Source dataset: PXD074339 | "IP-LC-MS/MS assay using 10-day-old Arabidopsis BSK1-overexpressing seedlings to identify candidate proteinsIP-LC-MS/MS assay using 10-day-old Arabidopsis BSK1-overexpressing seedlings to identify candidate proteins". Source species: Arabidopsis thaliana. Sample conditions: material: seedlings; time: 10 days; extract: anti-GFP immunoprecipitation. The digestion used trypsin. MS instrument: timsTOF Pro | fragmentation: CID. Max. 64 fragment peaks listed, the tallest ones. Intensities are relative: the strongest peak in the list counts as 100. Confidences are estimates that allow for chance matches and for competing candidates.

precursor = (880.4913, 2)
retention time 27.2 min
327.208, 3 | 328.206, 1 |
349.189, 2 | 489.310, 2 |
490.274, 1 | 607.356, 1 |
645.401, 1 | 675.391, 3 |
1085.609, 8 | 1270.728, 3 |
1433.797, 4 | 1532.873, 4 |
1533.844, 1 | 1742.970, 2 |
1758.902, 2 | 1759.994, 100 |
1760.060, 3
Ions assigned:
mz,ion
327.208,b3
349.189,int. YGK
489.310,y4
490.274,b4
607.356,y11^2
645.401,y6
675.391,b6
1085.609,y10
1270.728,y12
1433.797,y13
1532.873,y14
1759.994,parent
Peptide candidates:
* [+57.0215]-GIVYGKPTNQGVTQLK	very low, 35%
Neutral mass: 1758.968 Da